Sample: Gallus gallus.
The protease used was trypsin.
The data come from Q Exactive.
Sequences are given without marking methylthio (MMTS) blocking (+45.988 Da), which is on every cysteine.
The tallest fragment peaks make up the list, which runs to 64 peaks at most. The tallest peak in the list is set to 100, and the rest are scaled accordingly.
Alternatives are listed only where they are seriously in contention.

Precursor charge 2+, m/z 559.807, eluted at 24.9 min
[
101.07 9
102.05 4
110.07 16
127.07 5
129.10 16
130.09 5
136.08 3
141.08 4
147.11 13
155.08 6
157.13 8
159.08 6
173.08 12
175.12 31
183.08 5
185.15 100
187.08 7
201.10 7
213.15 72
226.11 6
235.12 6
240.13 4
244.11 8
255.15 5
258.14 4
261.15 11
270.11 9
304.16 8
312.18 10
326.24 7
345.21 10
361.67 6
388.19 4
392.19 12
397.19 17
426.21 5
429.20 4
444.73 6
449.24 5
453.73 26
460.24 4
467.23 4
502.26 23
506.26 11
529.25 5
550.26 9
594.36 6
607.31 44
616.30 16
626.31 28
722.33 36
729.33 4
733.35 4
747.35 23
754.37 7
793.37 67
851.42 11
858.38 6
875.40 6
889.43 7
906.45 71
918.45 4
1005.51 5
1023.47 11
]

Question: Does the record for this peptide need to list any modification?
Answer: No, none.

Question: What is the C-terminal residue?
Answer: Arginine (R).

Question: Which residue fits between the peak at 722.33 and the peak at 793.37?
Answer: Difference 71.04, in line with alanine (A) (residue mass 71.04).

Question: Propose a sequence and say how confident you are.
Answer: LVIADTGHHR (99%)

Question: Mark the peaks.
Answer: 175.12: y1, 312.18: y2, 449.24: y3, 506.26: y4, 607.31: y5, 304.16: y5++, 722.33: y6, 361.67: y6++, 793.37: y7, 397.19: y7++, 906.45: y8, 453.73: y8++, 326.24: b3, 889.43: y8-NH3, 444.73: y8-H2O++, 159.08: int. TG, 110.07: immonium H
Probable co-eluting peptide: GDAQMNPTER, 2+, precursor 559.75. Ions: 502.26: y4, 616.30: y5, 747.35: y6, 875.40: y7